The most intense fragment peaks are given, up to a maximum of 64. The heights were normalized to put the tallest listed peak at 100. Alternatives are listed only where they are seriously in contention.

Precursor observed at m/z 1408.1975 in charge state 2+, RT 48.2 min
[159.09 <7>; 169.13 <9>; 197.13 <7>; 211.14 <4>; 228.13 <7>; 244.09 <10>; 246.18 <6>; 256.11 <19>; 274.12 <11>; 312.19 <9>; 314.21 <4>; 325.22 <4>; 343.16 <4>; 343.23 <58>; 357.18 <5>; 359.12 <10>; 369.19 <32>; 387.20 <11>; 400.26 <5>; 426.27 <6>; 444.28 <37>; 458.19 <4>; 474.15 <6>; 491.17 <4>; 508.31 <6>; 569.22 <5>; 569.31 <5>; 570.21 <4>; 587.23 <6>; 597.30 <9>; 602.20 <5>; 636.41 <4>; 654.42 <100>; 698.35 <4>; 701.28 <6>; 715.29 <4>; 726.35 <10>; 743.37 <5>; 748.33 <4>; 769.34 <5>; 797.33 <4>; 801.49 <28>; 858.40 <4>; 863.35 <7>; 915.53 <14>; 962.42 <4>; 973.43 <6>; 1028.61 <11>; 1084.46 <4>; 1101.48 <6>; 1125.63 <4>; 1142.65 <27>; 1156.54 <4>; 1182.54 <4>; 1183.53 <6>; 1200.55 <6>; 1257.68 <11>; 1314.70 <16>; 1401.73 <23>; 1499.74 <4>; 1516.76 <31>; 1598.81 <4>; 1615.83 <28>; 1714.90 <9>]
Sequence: WSLLNEDDQVVDSGN[Deamidated]NLNFPITPVK
How sure: 98%
Other candidates: none close
Modified residues: deamidation on N15 | Chemical formula: C125H191N31O43 | Precursor error: +3.3 ppm | Intensity explained: 90% | Bonds covered: 19 of 24 | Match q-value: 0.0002 | Organism: Flavobacterium johnsoniae | Residues the ladder does not order: W1-S2, L4-E6, P20-I21, V24-K25
Ions assigned: 159.09 W immonium; 169.13 int PV-CO; 197.13 int PV; 211.14 int PI; 228.13 int LN; 244.09 int NE; 246.18 y2+; 256.11 b2-H2O+; 274.12 b2+; 312.19 int PIT; 314.21 int SLL; 325.22 y3-H2O+; 343.16 int DQV; 343.23 y3+; 357.18 int LNE; 359.12 int NED; 369.19 b3-H2O+; 387.20 b3+; 426.27 y4-H2O+; 444.28 y4+; 458.19 int DDQV; 474.15 int NEDD; 508.31 int PITPV; 597.30 b5-NH3+; 636.41 y6-H2O+; 654.42 y6+; 726.35 b6-NH3+; 743.37 b6+; 801.49 y7+; 858.40 b7+; 915.53 y8+; 973.43 b8+; 1028.61 y9+; 1084.46 b9-NH3+; 1101.48 b9+; 1125.63 y10-NH3+; 1142.65 y10+; 1182.54 b10-H2O+; 1183.53 b10-NH3+; 1200.55 b10+; 1257.68 y11+; 1314.70 y12+; 1401.73 y13+; 1499.74 y14-NH3+; 1516.76 y14+; 1598.81 y15-NH3+; 1615.83 y15+; 1714.90 y16+

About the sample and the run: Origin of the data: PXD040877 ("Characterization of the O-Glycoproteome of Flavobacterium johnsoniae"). The sample was sourced from Flavobacterium johnsoniae UW101. Conditions of this sample: strain: UW101; extract: SDS-PAGE gel bands, trypsin digest. Cleavage enzyme: trypsin. Acquisition was done on Orbitrap Fusion Lumos.